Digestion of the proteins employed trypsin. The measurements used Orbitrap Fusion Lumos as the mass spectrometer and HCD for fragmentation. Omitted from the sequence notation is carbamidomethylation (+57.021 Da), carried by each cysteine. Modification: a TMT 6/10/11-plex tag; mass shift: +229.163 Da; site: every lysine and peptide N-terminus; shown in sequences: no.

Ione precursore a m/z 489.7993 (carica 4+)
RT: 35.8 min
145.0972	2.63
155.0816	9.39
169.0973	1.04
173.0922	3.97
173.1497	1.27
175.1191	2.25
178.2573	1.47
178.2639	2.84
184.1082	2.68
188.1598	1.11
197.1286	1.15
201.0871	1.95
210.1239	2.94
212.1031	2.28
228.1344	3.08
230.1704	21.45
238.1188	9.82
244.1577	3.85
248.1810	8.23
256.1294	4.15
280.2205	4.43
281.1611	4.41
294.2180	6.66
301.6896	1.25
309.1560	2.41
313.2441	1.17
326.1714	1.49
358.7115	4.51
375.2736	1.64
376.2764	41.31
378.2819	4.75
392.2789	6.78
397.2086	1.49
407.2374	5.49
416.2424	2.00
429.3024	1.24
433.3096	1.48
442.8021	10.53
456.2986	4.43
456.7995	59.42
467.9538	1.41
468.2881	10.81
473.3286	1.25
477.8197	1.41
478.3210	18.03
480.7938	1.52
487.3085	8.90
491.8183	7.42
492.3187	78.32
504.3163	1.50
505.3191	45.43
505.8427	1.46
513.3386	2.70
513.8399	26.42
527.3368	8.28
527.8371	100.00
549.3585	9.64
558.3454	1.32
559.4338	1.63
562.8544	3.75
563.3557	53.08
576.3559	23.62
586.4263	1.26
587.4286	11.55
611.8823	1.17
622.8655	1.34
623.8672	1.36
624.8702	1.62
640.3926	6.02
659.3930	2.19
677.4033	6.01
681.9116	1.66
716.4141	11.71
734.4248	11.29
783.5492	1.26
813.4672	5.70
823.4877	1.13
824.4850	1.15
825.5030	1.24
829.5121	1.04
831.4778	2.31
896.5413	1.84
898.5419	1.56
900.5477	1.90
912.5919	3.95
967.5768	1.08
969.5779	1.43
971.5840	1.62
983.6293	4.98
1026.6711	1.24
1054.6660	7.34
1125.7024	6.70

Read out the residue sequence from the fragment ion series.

The precursor at m/z 489.7993 with charge 4+ has a neutral mass of 1955.168 Da.

y series, read from the C-terminus, beginning at water plus a proton (19.018):
y1 376.2764: +357.2586 = K(+229.16)
y2 505.3191: +129.0427 = E
y3 576.3559: +71.0368 = A
y4 677.4033: +101.0474 = T
y5 734.4248: +57.0215 = G
y6 831.4778: +97.0530 = P
Remainder from the last y ion to MH+: 1124.70 = a stretch of undetermined residues

The b series is read from the N-terminus and starts from a proton (1.007):
b1 587.4286: +586.4213 = K(+229.16) with the terminal +229.16
b3 783.5492: +196.1206 = a gap that may be P + V (this step gives no order)
b4 912.5919: +129.0427 = E
b5 983.6293: +71.0374 = A
b6 1054.6660: +71.0367 = A
b7 1125.7024: +71.0364 = A

So far the sequence reads K<196.1206>EAAAPGTAEK, with masses in place of the unread parts.

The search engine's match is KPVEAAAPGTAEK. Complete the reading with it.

196.1206 = PV (calculated 196.121)
Peptide mass: 1955.166 Da (calculated).

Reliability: confident
Interpreted peaks:
mz,ion
145.0972,int(TA-CO)
155.0816,int(PG)
169.0973,int(AP)
173.0922,int(TA)
197.1286,int(PV)
201.0871,int(EA)
230.1704,intact tag
238.1188,int(PGT-H2O)
244.1577,y2-H2O²⁺
256.1294,int(PGT)
294.2180,b1²⁺
326.1714,int(PVE)
358.7115,y5-H2O²⁺
376.2764,y1
392.2789,b3²⁺
397.2086,int(PVEA)
407.2374,y6-H2O²⁺
416.2424,y6²⁺
456.7995,b4²⁺
487.3085,y2-H2O
492.3187,b5²⁺
505.3191,y2
527.8371,b6²⁺
558.3454,y3-H2O
559.4338,a1
563.3557,b7²⁺
576.3559,y3
587.4286,b1
611.8823,b8²⁺
640.3926,b9²⁺
659.3930,y4-H2O
677.4033,y4
681.9116,b10-H2O²⁺
716.4141,y5-H2O
734.4248,y5
783.5492,b3
813.4672,y6-H2O
831.4778,y6
912.5919,b4
983.6293,b5
1026.6711,a6
1054.6660,b6
1125.7024,b7